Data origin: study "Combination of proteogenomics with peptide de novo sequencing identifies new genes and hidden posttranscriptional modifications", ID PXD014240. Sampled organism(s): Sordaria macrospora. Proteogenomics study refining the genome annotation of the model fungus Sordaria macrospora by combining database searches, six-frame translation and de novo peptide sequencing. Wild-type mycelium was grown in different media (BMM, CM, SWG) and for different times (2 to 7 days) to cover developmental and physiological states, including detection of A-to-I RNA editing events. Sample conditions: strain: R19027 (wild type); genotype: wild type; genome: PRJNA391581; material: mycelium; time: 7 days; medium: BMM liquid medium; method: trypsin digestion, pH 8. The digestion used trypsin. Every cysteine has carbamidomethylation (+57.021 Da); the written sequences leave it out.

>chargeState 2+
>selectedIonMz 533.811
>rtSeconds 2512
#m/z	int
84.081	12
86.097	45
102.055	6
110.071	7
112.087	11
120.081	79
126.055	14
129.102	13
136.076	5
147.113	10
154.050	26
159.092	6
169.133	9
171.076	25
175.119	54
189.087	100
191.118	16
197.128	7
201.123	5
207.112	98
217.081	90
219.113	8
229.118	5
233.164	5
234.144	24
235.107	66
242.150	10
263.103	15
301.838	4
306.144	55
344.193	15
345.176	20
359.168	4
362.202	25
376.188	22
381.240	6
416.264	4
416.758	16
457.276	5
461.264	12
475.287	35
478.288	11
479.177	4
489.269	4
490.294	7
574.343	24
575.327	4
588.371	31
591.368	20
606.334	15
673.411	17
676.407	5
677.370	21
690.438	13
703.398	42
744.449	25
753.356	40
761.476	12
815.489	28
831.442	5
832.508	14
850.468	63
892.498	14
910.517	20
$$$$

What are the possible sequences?
SFAAVIFRR
Assignment confidence: 0.99
Not ruled out: none

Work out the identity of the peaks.
| m/z | ion |
|---|---|
| 86.10 | imm(L/I) |
| 112.09 | imm(R-17) |
| 120.08 | imm(F) |
| 175.12 | y(1) |
| 191.12 | int(FA-28) |
| 207.11 | a(2) |
| 219.11 | int(FA) |
| 235.11 | b(2) |
| 242.15 | int(AAV) |
| 306.14 | b(3) |
| 359.17 | b(4)-18 |
| 381.24 | y(6)^2 |
| 416.76 | y(7)^2 |
| 461.26 | y(3)-17 |
| 478.29 | y(3) |
| 490.29 | y(8)^2 |
| 574.34 | y(4)-17 |
| 591.37 | y(4) |
| 673.41 | y(5)-17 |
| 690.44 | y(5) |
| 744.45 | y(6)-17 |
| 761.48 | y(6) |
| 815.49 | y(7)-17 |
| 832.51 | y(7) |
| 892.50 | b(8) |
Probably co-isolated: SEFDIIQSK/2 at m/z 533.77, with y(1) 147.11, b(2) 217.08, y(2) 234.14, y(3) 362.20, y(4) 475.29, b(4) 479.18, y(5) 588.37, y(6) 703.40, y(7) 850.47